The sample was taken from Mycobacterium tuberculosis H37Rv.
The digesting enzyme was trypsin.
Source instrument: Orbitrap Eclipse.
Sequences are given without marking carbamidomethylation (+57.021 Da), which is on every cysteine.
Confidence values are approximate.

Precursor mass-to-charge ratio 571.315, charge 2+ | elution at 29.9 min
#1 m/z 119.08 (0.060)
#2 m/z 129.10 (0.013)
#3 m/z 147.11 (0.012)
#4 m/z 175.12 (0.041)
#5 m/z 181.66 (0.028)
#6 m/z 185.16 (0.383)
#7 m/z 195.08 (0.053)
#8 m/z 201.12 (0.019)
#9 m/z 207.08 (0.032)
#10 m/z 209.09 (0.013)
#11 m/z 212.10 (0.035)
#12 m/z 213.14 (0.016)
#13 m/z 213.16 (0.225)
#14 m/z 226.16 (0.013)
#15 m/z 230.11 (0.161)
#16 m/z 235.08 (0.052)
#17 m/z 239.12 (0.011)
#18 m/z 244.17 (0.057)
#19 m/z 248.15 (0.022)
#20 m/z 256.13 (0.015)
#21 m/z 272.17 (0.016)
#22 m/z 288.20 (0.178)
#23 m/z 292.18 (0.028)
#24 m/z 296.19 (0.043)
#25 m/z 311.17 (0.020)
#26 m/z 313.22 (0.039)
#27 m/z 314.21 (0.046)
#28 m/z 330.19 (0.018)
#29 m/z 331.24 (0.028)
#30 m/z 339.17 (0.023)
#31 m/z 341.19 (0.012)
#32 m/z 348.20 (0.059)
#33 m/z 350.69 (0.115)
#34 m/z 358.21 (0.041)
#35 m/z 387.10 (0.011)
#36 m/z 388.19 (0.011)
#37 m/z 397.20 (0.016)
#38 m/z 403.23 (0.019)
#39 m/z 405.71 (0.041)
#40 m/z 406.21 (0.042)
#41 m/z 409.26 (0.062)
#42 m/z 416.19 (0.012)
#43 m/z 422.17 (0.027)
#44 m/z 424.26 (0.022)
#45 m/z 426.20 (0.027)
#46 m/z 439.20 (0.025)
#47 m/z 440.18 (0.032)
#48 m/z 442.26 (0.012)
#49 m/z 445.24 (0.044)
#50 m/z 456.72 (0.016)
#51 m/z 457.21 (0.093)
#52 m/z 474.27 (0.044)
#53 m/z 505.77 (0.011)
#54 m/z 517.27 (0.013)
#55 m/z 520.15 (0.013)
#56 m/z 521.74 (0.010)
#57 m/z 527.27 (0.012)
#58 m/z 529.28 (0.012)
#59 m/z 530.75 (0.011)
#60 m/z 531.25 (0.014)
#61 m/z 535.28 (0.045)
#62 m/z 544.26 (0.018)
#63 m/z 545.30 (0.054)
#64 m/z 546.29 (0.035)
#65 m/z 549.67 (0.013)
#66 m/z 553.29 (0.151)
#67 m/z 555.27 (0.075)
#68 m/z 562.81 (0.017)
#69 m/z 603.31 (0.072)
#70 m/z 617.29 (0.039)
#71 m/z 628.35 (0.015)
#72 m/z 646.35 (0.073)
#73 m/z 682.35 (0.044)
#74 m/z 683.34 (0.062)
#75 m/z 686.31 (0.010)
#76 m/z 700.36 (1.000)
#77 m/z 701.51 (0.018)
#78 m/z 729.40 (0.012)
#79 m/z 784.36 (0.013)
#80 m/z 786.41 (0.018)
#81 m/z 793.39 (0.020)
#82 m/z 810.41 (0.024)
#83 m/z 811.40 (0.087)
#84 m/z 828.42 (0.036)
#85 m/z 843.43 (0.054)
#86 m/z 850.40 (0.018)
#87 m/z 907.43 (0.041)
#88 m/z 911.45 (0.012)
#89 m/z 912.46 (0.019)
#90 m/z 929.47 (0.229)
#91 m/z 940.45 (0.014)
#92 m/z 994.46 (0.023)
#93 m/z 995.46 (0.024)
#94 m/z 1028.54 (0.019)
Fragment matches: {"129.10": "y1-18", "147.11": "y1", "185.16": "a2", "201.12": "int. VT", "212.10": "int. NP", "213.16": "b2", "226.16": "y2-18", "230.11": "int. TQ", "244.17": "y2", "256.13": "int. PGT", "296.19": "b3-18", "314.21": "b3", "341.19": "y3-17", "350.69": "y7^2", "358.21": "y3", "405.71": "y8-18^2", "406.21": "y8-18^2 isotope", "424.26": "b4-18", "442.26": "b4", "445.24": "y4", "456.72": "y9-17^2", "457.21": "int. PGTSN", "505.77": "y10-18^2", "546.29": "y5", "603.31": "y6", "682.35": "y7-18", "683.34": "y7-17", "700.36": "y7", "810.41": "y8-18", "811.40": "y8-17", "828.42": "y8", "911.45": "y9-18", "929.47": "y9", "1028.54": "y10"}
Rank 1: LVTQPGTSNPK
Est. probability: 0.99
Mods: none
Chemical formula: C49H84N14O17
Calculated monoisotopic mass: 1140.6139 Da
Explained intensity: 62%
Backbone bonds with an ion: 10 of 10
Neutral mass: 1140.615 Da
Stretches of unproven order: none
Probably co-isolated: M[+15.9949]SGGM[+15.9949]TAADLR [z=2] - y1 175.12, b2 235.08, y2 288.20, y3 403.23, y4 474.27, y5 545.30, y6 646.35, y7 793.39, y9 907.43, y10 994.46